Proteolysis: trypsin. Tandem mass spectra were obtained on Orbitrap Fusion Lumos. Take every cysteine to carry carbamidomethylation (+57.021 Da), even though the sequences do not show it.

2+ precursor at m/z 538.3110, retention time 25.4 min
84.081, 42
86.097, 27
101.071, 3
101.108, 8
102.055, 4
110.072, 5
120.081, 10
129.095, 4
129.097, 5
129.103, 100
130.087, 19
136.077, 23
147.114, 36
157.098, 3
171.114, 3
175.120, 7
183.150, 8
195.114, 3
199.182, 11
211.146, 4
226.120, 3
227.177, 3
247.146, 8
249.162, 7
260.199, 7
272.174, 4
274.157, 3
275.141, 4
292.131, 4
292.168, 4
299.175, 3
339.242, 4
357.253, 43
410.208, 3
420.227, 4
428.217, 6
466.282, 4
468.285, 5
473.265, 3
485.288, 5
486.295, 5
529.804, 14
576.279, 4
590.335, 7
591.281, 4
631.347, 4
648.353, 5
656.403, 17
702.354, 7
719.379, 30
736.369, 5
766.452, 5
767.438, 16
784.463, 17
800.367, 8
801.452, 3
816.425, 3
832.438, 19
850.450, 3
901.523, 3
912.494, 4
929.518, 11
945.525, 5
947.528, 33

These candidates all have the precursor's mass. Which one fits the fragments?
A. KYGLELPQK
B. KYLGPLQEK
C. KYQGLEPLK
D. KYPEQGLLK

C: KYQGLEPLK. The counts of b and y ions that match are 6 for A, 5 for B, 13 for C and 7 for D.

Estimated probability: 0.99
Peak labels: 84.081 immonium K-17; 86.097 immonium L/I; 101.071 immonium Q; 101.108 a1; 102.055 immonium E; 129.103 y1-18; 130.087 y1-17; 136.077 immonium Y; 147.114 y1; 171.114 internal-GL; 183.150 internal-PL-28; 211.146 internal-PL; 260.199 y2; 274.157 b2-18; 275.141 b2-17; 292.131 internal-YQ; 292.168 b2; 299.175 internal-QGL; 339.242 y3-18; 357.253 y3; 420.227 b3; 428.217 internal-QGLE; 468.285 y4-18; 486.295 y4; 529.804 prec-17(2+); 590.335 b5; 656.403 y6; 702.354 b6-17; 719.379 b6; 766.452 y7-18; 767.438 y7-17; 784.463 y7; 816.425 b7; 901.523 a8; 912.494 b8-17; 929.518 b8; 947.528 y8